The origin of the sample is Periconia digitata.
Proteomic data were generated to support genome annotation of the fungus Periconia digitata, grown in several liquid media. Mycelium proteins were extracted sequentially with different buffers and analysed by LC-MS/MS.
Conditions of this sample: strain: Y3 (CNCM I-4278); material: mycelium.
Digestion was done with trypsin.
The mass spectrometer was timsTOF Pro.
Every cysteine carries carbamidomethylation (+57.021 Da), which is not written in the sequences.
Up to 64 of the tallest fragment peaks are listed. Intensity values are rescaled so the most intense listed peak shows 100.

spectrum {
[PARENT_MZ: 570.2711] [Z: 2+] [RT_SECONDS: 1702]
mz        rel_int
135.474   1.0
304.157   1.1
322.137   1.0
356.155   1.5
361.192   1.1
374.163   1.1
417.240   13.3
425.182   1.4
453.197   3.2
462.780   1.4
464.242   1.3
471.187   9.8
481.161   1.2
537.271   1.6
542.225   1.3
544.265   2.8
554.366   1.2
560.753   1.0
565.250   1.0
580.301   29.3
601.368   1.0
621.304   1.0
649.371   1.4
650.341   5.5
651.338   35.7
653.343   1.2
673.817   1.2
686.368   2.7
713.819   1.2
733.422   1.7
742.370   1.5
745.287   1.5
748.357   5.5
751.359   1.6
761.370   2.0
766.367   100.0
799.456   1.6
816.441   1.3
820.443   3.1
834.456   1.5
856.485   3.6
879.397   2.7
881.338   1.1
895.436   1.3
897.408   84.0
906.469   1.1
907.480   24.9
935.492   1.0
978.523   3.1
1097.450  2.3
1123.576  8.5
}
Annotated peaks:
* 304.157 = y2+
* 356.155 = b3-H2O+
* 417.240 = y3+
* 471.187 = b4-H2O+
* 542.225 = b5-H2O+
* 580.301 = y4+
* 651.338 = y5+
* 748.357 = y6-H2O+
* 766.367 = y6+
* 879.397 = y7-H2O+
* 897.408 = y7+
Leading candidate: ELMDAYLER, 0.99
Elemental formula: C49H78N12O17S
Theoretical neutral mass: 1138.5329 Da
Mass error: -4.6 ppm
Explained intensity: 74%
Species: Periconia digitata
Neutral mass: 1138.528 Da